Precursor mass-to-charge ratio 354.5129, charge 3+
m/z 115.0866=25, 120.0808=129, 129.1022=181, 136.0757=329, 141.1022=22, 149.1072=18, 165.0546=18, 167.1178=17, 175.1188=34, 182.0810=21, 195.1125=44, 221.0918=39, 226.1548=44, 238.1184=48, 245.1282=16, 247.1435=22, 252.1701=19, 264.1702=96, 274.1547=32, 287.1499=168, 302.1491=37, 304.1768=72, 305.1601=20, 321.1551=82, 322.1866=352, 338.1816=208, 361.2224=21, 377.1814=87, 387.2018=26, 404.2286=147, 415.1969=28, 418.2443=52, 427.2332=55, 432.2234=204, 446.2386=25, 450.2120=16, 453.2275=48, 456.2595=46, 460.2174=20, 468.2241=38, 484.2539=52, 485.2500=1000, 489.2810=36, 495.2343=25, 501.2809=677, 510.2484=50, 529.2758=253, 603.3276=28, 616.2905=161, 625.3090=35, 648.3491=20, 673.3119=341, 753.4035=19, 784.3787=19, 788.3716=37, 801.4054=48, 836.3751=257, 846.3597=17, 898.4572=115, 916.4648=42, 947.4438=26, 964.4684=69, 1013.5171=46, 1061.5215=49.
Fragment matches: 120.0808 (immonium F) | 136.0757 (immonium Y) | 182.0810 (y1) | 195.1125 (b3++) | 221.0918 (YG internal) | 226.1548 (b2) | 304.1768 (FR internal) | 321.1551 (y2-NH3) | 338.1816 (y2) | 361.2224 (a3) | 418.2443 (a4) | 446.2386 (b4) | 468.2241 (y3-NH3) | 485.2500 (y3) | 616.2905 (y4) | 673.3119 (y5) | 836.3751 (y6) | 947.4438 (y7-NH3) | 964.4684 (y7) | 1061.5215 (p)
Proposed peptide: PKYGMFRY
Estimated probability: 0.99
Formula: C51H72N12O11S
Calculated monoisotopic mass: 1060.5164 Da
Mass error: +0.4 ppm
Backbone bonds with an ion: 7 of 7
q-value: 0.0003
From protein: Probable E3 ubiquitin-protein ligase HERC4 (HERC4, Q5GLZ8)
Position in protein: 768-775
Residues whose order the peaks leave open: none

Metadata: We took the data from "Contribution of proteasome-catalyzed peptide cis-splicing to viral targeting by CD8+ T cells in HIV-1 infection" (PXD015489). Material from Homo sapiens was analysed. No protease was used to prepare these peptides. Acquired on Orbitrap Fusion Lumos.